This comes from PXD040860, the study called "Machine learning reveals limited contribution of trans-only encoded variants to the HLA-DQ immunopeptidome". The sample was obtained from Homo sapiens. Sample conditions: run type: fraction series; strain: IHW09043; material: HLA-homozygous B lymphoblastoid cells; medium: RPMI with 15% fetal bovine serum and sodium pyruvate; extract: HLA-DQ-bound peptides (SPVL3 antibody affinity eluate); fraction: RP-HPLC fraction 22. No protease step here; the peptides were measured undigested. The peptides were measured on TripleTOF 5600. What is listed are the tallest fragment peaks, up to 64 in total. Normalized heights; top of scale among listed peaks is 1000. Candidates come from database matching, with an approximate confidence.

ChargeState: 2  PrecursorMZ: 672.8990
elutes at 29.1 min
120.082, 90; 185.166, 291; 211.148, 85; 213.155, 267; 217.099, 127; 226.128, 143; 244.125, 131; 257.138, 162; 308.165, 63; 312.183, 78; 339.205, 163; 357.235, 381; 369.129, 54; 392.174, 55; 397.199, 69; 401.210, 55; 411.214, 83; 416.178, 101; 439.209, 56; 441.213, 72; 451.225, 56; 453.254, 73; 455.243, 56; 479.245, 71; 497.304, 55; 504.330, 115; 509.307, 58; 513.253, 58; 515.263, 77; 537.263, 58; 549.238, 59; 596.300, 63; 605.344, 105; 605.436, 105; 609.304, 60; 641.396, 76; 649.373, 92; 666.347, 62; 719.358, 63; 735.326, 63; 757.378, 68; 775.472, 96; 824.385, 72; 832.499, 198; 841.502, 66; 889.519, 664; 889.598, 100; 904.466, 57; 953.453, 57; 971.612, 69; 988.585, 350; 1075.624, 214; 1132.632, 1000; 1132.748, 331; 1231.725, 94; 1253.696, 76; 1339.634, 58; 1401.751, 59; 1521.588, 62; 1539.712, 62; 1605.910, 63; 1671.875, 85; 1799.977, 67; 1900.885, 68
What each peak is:
y4	504.330
y7 +AVT	775.472
y8 +G	832.499
y9 +G	889.519
y10 +V	988.585
y11 +S	1075.624
y12 +G	1132.632
y13 +V	1231.725
b4-18	339.205
a2	185.166
imm. F	120.082
Assignment: LVGSVGGAVTFPLK - near certain, 99%
Chemical formula: C63H105N15O17 | Calculated mass: 1343.7813 Da | Explained intensity: 41% | Cleavages seen: 8 of 13 | Taxon: Homo sapiens | Order taken from the database: A8-T10, F11-K14